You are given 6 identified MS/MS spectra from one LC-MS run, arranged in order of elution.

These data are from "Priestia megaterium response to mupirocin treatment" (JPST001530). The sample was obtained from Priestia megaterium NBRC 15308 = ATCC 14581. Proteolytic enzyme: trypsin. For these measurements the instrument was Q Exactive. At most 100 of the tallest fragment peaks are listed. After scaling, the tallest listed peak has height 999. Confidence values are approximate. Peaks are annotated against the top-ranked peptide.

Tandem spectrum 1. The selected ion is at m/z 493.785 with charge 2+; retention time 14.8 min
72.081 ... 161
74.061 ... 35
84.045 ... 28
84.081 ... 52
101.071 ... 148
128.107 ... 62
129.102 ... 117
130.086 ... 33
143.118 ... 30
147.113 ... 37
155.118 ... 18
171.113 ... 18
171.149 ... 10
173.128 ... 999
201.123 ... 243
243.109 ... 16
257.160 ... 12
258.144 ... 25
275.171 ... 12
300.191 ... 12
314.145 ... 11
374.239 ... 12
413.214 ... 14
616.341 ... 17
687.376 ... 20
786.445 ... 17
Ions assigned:
- immonium V, 72.081
- a1, 74.061
- immonium Q-NH3, 84.045
- immonium K-NH3, 84.081
- immonium Q, 101.071
- y1-H2O, 129.102
- y1-NH3, 130.086
- VA-CO internal, 143.118
- y1, 147.113
- VA internal, 171.113
- a2, 173.128
- b2, 201.123
- NQ internal, 243.109
- y2-H2O, 257.160
- y2-NH3, 258.144
- y2, 275.171
- b3, 300.191
- ANQ internal, 314.145
- y3, 374.239
- VANQ internal, 413.214
- y5, 616.341
- y6, 687.376
- y7, 786.445
Peptide call: TVVANQVQK - 99%
Intensity explained: 96%
Order taken from the database: T1-V2, N5-Q6

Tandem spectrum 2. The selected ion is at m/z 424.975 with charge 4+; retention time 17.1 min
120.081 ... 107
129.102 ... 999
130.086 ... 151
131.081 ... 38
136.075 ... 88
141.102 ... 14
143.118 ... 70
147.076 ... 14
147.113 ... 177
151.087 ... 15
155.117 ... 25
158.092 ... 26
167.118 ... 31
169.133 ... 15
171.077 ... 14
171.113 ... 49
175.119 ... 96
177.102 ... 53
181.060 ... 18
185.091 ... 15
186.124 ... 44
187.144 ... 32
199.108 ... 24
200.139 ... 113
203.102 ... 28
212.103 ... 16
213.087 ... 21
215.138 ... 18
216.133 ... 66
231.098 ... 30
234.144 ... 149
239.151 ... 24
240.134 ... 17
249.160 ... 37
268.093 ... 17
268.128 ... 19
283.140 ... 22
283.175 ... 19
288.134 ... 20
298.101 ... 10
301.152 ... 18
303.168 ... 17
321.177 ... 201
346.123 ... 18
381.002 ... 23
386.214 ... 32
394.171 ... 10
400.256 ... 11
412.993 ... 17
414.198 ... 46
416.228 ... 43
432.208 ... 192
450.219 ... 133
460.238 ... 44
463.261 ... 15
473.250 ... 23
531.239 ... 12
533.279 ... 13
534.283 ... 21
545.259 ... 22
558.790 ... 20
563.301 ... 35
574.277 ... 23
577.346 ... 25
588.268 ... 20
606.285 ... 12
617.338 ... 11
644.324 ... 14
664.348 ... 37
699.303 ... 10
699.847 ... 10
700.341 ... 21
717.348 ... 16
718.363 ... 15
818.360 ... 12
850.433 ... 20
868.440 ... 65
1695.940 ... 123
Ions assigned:
- immonium F, 120.081
- y1-H2O, 129.102
- y1-NH3, 130.086
- b3-H2O++, 141.102
- a2, 143.118
- y1, 147.113
- b2, 171.113
- y2-H2O, 216.133
- y2, 234.144
- DGK internal, 301.152
- y3-H2O, 303.168
- y3, 321.177
- TED internal, 346.123
- b4, 400.256
- y4-H2O, 432.208
- y4, 450.219
- y15+++, 533.279
- b11-H2O++, 558.790
- y5, 563.301
- b6, 644.324
- y6, 664.348
- y13++, 699.847
- y8-H2O, 850.433
- y8, 868.440
Peptide call: VAKTEDGKGFTIESSK - 99%
Intensity explained: 62%
Order taken from the database: E5-D6, G7-K8, G9-F10

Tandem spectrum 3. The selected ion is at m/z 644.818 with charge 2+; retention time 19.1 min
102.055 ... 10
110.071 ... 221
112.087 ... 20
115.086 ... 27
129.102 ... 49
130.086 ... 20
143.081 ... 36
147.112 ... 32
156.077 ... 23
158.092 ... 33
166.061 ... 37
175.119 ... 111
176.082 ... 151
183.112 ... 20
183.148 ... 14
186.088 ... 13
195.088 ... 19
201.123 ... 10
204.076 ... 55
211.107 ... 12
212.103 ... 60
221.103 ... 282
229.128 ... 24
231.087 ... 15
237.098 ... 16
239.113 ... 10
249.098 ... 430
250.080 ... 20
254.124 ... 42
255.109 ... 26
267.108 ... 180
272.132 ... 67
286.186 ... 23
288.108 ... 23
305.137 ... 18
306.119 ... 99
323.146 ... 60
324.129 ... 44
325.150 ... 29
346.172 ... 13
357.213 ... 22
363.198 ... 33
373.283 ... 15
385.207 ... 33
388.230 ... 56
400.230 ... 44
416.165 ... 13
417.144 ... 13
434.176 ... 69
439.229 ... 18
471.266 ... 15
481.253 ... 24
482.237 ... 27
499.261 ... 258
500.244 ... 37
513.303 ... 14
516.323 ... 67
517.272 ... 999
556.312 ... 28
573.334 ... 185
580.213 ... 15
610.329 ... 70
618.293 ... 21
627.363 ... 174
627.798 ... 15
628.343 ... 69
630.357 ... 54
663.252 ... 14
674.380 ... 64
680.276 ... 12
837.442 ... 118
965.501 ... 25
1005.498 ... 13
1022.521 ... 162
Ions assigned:
- a1, 102.055
- immonium H, 110.071
- immonium R-NH3, 112.087
- y1-NH3, 158.092
- y1, 175.119
- a2, 239.113
- b2-H2O, 249.098
- b2, 267.108
- b3-H2O, 306.119
- HGQ internal, 323.146
- b3, 324.129
- y3-NH3, 346.172
- y3, 363.198
- b4-H2O, 434.176
- y5-NH3, 556.312
- y5, 573.334
- y6, 674.380
- y7, 837.442
- y8, 965.501
- y9-NH3, 1005.498
- y9, 1022.521
Peptide call: EHGQYTPLSTR - 99%
Intensity explained: 37%
Order taken from the database: E1-H2, P7-L8, S9-T10

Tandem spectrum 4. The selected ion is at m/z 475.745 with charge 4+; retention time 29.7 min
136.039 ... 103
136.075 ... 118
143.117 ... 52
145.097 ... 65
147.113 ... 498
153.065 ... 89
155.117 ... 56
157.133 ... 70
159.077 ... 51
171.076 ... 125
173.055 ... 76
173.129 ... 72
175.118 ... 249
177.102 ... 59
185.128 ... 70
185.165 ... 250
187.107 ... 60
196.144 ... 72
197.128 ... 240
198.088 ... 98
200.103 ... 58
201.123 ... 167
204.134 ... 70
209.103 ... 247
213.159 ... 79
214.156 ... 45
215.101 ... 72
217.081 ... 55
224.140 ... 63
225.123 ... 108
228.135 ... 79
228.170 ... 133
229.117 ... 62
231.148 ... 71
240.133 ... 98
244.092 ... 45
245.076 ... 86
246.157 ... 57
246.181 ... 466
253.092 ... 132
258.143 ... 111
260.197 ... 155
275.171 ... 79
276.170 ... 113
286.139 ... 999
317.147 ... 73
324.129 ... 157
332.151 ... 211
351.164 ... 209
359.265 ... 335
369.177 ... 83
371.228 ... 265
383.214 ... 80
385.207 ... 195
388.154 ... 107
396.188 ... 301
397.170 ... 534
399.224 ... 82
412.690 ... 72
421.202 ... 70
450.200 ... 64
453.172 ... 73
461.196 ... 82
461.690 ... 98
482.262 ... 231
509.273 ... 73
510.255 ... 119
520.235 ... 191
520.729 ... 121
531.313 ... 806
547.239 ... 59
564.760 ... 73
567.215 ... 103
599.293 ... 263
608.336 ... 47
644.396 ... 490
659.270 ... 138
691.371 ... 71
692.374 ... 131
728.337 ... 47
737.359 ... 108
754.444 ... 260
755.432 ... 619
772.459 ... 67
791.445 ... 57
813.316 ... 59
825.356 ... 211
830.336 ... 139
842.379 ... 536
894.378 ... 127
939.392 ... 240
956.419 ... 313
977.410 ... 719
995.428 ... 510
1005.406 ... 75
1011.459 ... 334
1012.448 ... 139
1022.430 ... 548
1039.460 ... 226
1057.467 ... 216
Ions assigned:
- y1, 147.113
- y2-H2O, 228.170
- y2, 246.181
- b2, 276.170
- LGD internal, 286.139
- AHD internal, 324.129
- y3, 359.265
- GDIV internal, 385.207
- LGDI internal, 399.224
- b7-H2O++, 412.690
- AHDE internal, 453.172
- b9-H2O++, 520.235
- b9-NH3++, 520.729
- y5, 531.313
- b10++, 564.760
- b5, 599.293
- y6, 644.396
- b6, 728.337
- y7-H2O, 754.444
- y7-NH3, 755.432
- y7, 772.459
- b7-NH3, 825.356
- b7, 842.379
- b8-NH3, 939.392
- b8, 956.419
- b9-H2O, 1039.460
- b9, 1057.467
Peptide call: FKAHDENNTAQLGDIVK - 99%
Intensity explained: 44%
Order taken from the database: F1-K2, A3-D5, G13-D14

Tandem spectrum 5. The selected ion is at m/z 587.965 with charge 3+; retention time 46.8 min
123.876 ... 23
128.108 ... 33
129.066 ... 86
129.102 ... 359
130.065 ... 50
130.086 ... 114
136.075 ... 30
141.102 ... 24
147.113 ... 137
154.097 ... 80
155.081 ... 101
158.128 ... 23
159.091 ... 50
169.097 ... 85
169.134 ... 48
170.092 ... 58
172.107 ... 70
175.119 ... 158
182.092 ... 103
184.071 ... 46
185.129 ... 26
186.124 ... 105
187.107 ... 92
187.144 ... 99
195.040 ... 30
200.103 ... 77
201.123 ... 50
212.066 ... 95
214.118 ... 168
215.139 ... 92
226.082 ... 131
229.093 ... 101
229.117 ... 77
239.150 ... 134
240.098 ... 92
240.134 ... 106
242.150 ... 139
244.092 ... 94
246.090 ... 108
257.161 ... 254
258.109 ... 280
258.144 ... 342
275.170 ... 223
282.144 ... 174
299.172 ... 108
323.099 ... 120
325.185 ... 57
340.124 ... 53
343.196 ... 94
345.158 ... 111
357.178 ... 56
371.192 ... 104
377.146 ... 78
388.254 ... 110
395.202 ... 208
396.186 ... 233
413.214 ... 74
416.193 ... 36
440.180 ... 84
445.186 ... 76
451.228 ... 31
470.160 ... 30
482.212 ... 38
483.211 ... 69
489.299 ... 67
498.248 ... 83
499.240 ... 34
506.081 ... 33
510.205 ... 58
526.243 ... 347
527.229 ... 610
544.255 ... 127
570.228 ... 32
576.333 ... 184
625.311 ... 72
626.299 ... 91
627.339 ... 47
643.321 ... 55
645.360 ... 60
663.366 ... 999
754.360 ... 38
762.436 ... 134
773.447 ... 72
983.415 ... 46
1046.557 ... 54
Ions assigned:
- y1-H2O, 129.102
- y1-NH3, 130.086
- y1, 147.113
- VS-H2O internal, 169.097
- a2, 172.107
- b2-H2O, 182.092
- VN-CO internal, 186.124
- VS internal, 187.107
- TI-CO internal, 187.144
- b2, 200.103
- VE-CO internal, 201.123
- VN internal, 214.118
- TI internal, 215.139
- EN-H2O internal, 226.082
- NN internal, 229.093
- VE internal, 229.117
- IQ internal, 242.150
- EN internal, 244.092
- NM internal, 246.090
- y2-H2O, 257.161
- y2-NH3, 258.144
- y2, 275.170
- b3-NH3, 282.144
- b3, 299.172
- TIQ-H2O internal, 325.185
- TIQ internal, 343.196
- VNM internal, 345.158
- y3, 388.254
- b4-H2O, 395.202
- b4-NH3, 396.186
- b4, 413.214
- AVNM internal, 416.193
- y4, 489.299
- b5-H2O, 526.243
- b5-NH3, 527.229
- b5, 544.255
- y5, 576.333
- b6-H2O, 625.311
- b6-NH3, 626.299
- b6, 643.321
- y6-H2O, 645.360
- y6, 663.366
- b7-H2O, 754.360
- y7, 762.436
- b9-NH3, 983.415
Peptide call: QAVNMVENNVSSTIQK - 99%
Intensity explained: 72%
Order taken from the database: Q1-A2, E7-N9

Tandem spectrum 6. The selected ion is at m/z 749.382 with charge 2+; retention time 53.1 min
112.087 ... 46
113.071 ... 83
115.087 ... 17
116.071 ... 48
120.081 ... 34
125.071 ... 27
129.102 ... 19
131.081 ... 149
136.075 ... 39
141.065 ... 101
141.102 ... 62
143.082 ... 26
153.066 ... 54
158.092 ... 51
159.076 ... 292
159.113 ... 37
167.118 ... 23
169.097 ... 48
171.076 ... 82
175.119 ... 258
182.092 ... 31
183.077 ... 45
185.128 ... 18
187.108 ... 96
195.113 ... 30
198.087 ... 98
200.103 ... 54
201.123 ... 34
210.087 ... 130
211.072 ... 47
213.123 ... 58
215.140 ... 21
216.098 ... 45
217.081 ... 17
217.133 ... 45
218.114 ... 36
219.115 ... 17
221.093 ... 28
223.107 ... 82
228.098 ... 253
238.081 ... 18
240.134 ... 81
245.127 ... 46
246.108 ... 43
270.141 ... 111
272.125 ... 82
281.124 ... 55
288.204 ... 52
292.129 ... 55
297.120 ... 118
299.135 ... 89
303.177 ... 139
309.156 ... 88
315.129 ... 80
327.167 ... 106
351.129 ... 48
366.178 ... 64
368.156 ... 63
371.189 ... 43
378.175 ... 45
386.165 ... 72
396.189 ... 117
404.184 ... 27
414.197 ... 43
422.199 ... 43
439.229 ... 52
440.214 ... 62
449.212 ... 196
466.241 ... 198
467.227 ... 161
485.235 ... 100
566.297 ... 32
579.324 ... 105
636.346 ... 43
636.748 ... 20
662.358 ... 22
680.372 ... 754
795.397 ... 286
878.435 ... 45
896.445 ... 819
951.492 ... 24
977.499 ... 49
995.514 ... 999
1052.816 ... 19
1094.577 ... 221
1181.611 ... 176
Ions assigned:
- immonium R-NH3, 112.087
- a2, 131.081
- immonium Y, 136.075
- b2-H2O, 141.065
- y1-NH3, 158.092
- b2, 159.076
- SV-CO internal, 159.113
- SV-H2O internal, 169.097
- y1, 175.119
- SV internal, 187.108
- b3-H2O, 198.087
- VT internal, 201.123
- TI internal, 215.140
- b3, 216.098
- TD internal, 217.081
- YG internal, 221.093
- SGT-H2O internal, 228.098
- SGT internal, 246.108
- YGA internal, 292.129
- b4-H2O, 299.135
- y3, 303.177
- b5-H2O, 386.165
- y8-NH3++, 440.214
- y4-NH3, 449.212
- y4, 466.241
- b6-H2O, 485.235
- y5, 579.324
- y6-H2O, 662.358
- y6, 680.372
- y7, 795.397
- y8-H2O, 878.435
- y8, 896.445
- y9-H2O, 977.499
- y9, 995.514
- y10, 1094.577
- y11, 1181.611
Peptide call: ASGTSVVTDTIYGAR - 99%
Intensity explained: 69%
Order taken from the database: A1-S2, G13-A14